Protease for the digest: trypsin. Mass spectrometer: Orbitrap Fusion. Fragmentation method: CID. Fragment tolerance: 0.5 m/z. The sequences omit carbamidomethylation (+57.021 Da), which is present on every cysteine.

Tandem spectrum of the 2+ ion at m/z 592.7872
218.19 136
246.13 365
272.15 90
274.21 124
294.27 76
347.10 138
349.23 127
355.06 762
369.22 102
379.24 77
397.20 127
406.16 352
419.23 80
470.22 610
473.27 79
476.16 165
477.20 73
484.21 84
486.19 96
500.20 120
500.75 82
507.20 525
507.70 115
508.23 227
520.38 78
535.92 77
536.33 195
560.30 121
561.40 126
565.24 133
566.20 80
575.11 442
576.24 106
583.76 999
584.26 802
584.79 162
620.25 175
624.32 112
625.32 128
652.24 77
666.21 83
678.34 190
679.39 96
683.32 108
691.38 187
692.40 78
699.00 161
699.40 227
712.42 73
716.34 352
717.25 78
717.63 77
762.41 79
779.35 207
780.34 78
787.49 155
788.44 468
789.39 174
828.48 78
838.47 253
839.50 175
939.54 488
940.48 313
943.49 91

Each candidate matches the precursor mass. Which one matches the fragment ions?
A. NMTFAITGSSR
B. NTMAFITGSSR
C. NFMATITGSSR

Best fit: A

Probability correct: 0.99
Ion assignments:
a2 218.19
b2 246.13
b3 347.10
y3 349.23
y4 406.16
y9(2+) 470.22
b4-H2O 476.16
y5 507.20
y10(2+) 535.92
b5 565.24
p-H2O(2+) 583.76
y6 620.25
b6 678.34
b6 13C 679.39
y7 691.38
y7 13C 692.40
b7-NH3 762.41
b7 779.35
b7 13C 780.34
y8 838.47
y8 13C 839.50
y9 939.54
y9 13C 940.48